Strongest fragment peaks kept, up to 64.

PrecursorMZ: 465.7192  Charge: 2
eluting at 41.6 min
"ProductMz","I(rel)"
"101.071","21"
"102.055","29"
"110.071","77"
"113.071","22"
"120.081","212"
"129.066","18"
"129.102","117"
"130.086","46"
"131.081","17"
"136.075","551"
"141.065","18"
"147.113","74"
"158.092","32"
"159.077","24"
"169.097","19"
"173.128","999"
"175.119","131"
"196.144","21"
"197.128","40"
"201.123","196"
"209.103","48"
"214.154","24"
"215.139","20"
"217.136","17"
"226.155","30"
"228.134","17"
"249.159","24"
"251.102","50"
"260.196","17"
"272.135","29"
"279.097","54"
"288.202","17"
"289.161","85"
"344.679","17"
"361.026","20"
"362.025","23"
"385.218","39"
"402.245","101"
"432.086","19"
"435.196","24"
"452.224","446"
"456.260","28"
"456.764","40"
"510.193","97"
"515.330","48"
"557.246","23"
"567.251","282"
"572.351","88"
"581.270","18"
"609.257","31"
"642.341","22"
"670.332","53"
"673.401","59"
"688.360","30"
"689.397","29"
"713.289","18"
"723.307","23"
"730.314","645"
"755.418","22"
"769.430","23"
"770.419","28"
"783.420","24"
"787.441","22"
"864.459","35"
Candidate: SLYDYGGR, 99%
Modified residues: none | Monoisotopic mass: 929.4243 Da | Precursor error: -0.5 ppm | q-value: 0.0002 | Observed mass: 929.424 Da | Stretches of unproven order: S1-L2
Interpreted peaks:
* 173.13 = a2
* 730.31 = y6
* 136.08 = immonium Y
* 452.22 = y4
* 567.25 = y5
* 201.12 = b2
* 175.12 = y1
* 289.16 = y3
* 279.10 = YD internal
* 251.10 = YD-CO internal
* 158.09 = y1-NH3
* 272.14 = y3-NH3
* 435.20 = y4-NH3
* 713.29 = y6-NH3

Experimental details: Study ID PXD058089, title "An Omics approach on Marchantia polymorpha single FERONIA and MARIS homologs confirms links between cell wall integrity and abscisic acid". The analysed material came from Marchantia polymorpha. The sample: run type: fraction series; material: thallus with rhizoids; pooled conditions: Tak-1, Tak-2, Mpfer-1, Mpmri-1; extract: strong cation exchange fractionation; fraction: SCX fraction 8. Peptides were generated by digestion with trypsin. The instrument was Q Exactive Plus, and the fragmentation method was HCD.